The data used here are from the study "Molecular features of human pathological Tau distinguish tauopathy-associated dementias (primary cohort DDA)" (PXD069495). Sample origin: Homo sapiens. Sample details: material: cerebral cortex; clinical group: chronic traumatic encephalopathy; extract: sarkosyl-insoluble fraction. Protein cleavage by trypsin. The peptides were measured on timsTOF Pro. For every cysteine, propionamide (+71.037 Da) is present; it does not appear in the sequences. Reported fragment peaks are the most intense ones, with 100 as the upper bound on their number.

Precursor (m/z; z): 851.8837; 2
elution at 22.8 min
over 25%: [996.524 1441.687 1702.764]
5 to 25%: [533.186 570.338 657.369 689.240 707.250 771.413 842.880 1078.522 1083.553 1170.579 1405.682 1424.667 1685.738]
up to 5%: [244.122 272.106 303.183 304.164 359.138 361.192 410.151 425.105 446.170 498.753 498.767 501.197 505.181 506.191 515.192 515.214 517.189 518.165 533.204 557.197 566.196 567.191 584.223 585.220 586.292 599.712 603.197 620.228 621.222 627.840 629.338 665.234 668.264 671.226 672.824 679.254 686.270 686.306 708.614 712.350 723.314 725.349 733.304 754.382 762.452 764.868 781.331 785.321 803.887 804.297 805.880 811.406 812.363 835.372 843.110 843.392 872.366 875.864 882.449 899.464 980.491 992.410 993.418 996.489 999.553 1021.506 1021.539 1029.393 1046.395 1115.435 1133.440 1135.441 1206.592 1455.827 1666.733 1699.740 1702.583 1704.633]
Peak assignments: 303.183 = y2 +QR, 570.338 = y5 +PGL, 657.369 = y6 +S, 771.413 = y7 +N, 899.464 = y8 +Q, 996.524 = y9 +P, 498.767 = y9++, 1083.553 = y10 +S, 1170.579 = y11 +S, 672.824 = y12++ +C, 1441.687 = y13 +P, 764.868 = y14++ +S, 359.138 = b3 +CSP, 533.186 = b4 +C, 620.228 = b5 +S, 707.250 = b6 +S, 804.297 = b7 +P, 1046.395 = b9 +QN, 1133.440 = b10 +S, 754.382 = y7-NH3, 882.449 = y8-NH3, 1424.667 = y13-NH3, 712.350 = y13-H2O++, 689.240 = b6-H2O, 1029.393 = b9-NH3, 1115.435 = b10-H2O, 679.254 = a6, 842.880 = parent-H2O++, 1702.764 = parent, 272.106 = int. PC, 446.170 = int. SPCS
Potential peptides: {"CSPCSSPQNSPGLQR": "99%"}
Mods: only the fixed ones
Elemental formula: C67H111N23O25S2
Mass error: -2.0 ppm
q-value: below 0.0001
Taxon: Homo sapiens
Residues whose order the peaks leave open: P11-L13, Q14-R15